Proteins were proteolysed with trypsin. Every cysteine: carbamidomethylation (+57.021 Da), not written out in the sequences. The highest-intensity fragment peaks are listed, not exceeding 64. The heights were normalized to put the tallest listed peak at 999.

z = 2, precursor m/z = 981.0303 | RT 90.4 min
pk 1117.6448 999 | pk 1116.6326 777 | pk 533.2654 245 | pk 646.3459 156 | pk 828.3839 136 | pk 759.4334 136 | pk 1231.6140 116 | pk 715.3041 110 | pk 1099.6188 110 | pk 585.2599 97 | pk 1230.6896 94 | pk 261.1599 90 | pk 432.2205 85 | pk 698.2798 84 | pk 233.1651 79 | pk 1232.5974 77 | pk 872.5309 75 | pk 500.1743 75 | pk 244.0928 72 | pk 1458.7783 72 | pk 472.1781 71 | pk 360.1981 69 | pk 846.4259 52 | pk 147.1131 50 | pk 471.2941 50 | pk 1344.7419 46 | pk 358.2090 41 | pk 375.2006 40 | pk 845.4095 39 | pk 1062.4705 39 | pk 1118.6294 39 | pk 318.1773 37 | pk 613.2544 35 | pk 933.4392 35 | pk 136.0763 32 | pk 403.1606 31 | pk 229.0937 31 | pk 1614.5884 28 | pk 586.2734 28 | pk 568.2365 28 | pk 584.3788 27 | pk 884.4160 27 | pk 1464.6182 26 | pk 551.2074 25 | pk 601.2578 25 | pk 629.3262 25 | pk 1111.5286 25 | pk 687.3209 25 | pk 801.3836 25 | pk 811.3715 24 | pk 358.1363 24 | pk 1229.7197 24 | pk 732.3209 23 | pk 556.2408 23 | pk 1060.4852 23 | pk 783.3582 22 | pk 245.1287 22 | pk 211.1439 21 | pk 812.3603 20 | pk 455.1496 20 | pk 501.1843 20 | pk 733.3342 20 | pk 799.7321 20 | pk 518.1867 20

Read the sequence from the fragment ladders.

Precursor record: m/z 981.0303 | charge 2+ | neutral mass 1960.046 Da.

y series (read from the C-terminus; start 19.018, water plus a proton):
y1 147.1131: +128.0953 = K
y? 318.1773: +171.0642 = maybe G + N; order not shown
y? 432.2205: +114.0432 = N
y? 533.2654: +101.0449 = T
y? 646.3459: +113.0805 = L/I
y? 759.4334: +113.0875 = L/I
y? 872.5309: +113.0975 = L/I
y? 1116.6326: +244.1017 = maybe F + P, or M(+15.99) + P; order not shown
y? 1229.7197: +113.0871 = L/I
Final y -> MH+: 731.33 = a gap (residues unknown)

Series: b; read from: N-terminus; start: a proton (1.007):
b2 261.1599: +260.1526 = maybe F + L/I; order not shown
b3 375.2006: +114.0407 = N
b? 732.3209: +357.1203 = a gap (residues unknown)
b? 845.4095: +113.0886 = L/I

Partial sequence: <gap 260.1526>N<gap 357.1203>L<gap 244.1017>LLLTN<gap 171.0642>K. L is written for L/I.

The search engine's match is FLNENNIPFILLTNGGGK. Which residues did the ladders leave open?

Gap 260.1526 -> FL (260.152)
Gap 357.1203 -> ENN (357.128)
Gap 244.1017 -> PF (244.121)
Gap 171.0642 -> GGG (171.064)
Total: 1960.042 Da calculated, 1960.046 Da from the precursor.

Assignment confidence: 99%
Identified fragments: 147.1131 (y1+) | 318.1773 (y4+) | 432.2205 (y5+) | 533.2654 (y6+) | 646.3459 (y7+) | 759.4334 (y8+) | 872.5309 (y9+) | 1116.6326 (y11+) | 1229.7197 (y12+) | 261.1599 (b2+) | 375.2006 (b3+) | 732.3209 (b6+) | 845.4095 (b7+) | 629.3262 (y7-NH3+) | 1099.6188 (y11-NH3+) | 601.2578 (b5-NH3+) | 715.3041 (b6-NH3+) | 828.3839 (b7-NH3+) | 233.1651 (a2+) | 211.1439 (int. IP) | 229.0937 (int. NN) | 244.0928 (int. NE) | 245.1287 (int. PF) | 358.1363 (int. NEN) | 358.2090 (int. IPF) | 471.2941 (int. IPFI) | 472.1781 (int. NENN) | 584.3788 (int. PFILL) | 1117.6448 (y11+ 13C)